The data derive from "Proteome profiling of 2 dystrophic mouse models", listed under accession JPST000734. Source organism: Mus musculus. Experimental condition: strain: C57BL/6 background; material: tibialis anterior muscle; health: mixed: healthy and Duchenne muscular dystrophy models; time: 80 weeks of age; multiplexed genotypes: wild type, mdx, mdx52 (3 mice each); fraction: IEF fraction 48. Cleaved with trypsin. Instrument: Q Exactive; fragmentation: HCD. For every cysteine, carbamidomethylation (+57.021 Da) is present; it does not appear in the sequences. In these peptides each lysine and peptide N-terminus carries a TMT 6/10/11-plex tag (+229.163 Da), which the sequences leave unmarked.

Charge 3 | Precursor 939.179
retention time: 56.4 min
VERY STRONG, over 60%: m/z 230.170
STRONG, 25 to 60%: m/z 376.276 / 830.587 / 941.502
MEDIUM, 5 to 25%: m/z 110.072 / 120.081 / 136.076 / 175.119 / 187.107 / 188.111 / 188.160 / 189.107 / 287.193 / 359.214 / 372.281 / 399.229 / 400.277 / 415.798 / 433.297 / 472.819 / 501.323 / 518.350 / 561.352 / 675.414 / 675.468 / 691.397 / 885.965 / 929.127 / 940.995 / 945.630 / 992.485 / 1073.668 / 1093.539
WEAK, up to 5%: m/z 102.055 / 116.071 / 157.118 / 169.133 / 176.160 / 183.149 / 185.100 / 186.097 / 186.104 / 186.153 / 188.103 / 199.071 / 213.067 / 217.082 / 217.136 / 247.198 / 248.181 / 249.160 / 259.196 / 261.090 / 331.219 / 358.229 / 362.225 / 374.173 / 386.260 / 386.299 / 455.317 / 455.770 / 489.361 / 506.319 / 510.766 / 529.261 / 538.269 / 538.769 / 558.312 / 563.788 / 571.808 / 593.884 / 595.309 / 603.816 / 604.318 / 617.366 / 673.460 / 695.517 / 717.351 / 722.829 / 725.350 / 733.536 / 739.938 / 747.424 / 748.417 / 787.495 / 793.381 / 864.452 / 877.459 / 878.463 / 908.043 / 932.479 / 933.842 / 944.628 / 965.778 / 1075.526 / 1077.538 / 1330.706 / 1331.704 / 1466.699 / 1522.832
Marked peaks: {"376.276": "y_1", "733.536": "y_2", "830.587": "y_3", "415.798": "y_3^2+", "944.628": "y_4", "472.819": "y_4^2+", "1073.668": "y_5", "593.884": "y_6^2+", "675.414": "y_7^2+", "739.938": "y_8^2+", "287.193": "b_1", "400.277": "b_2", "501.323": "b_3", "691.397": "b_4", "748.417": "b_5", "877.459": "b_6", "992.485": "b_7", "1093.539": "b_8", "1466.699": "b_11", "1075.526": "b_8-18", "259.196": "a_1", "372.281": "a_2", "374.173": "internal LME", "102.055": "E immonium", "136.076": "Y immonium", "230.170": "cleaved tag", "878.463": "b_6 isotope"}
Rank 1: GITW[Trp->Kynurenin]GEDTLMEYLENPKK
ID confidence: highly likely
PTMs: oxidation to kynurenine on W4 | Monoisotopic mass: 2814.5082 Da | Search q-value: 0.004 | From protein: Cytochrome c, somatic (Cycs, P62897) | Protein positions: 57-74 | Organism: Mus musculus | Observed mass: 2814.515 Da